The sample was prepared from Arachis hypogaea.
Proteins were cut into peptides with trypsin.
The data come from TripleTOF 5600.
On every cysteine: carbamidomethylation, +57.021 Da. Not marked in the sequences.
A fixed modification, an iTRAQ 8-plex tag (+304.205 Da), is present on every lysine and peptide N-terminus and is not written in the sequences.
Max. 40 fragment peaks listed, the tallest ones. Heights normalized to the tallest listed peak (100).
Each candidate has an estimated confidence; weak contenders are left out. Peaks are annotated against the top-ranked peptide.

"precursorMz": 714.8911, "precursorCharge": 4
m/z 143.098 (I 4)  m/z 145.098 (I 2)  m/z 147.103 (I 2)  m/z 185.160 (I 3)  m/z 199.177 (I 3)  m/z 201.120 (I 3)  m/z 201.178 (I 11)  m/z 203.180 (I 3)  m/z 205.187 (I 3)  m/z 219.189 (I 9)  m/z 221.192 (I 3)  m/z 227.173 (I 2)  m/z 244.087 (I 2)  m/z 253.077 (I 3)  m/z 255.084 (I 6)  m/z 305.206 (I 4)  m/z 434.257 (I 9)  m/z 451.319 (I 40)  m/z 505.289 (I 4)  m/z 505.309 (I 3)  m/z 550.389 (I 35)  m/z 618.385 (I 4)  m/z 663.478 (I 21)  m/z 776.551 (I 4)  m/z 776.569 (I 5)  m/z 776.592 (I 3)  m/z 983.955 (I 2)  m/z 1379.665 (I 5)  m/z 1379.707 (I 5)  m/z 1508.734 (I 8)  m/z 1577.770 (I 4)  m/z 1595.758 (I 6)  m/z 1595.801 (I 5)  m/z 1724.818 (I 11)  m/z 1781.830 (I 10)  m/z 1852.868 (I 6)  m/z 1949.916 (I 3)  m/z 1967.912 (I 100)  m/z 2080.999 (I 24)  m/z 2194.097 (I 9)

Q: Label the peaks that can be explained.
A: y1 +K at 451.32, y2 +V at 550.39, y3 +L at 663.48, y4 +L at 776.55, b1 +E at 434.26, b2 +A at 505.29, b3 +L at 618.39, b9 at 1379.67, b10 +E at 1508.73, b11 +S at 1595.76, b12 +E at 1724.82, b13 +G at 1781.83, b14 +A at 1852.87, b15 +D at 1967.91, b16 +I at 2081.00, b17 +L at 2194.10, b11-H2O at 1577.77, b15-H2O at 1949.92

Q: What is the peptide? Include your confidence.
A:
1. EALTEMREDESEGADILLVK [0.99]

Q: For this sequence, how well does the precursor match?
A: theoretical_mz=714.8835; error=+10.7 ppm.

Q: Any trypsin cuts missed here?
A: Cleavage did not occur after R7; the total is 1.

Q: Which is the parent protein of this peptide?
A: Delta-aminolevulinic acid dehydratase (Ahy_A07g033747, A0A445CA05), residues 343 to 362; number of other genes with the same peptide: 1.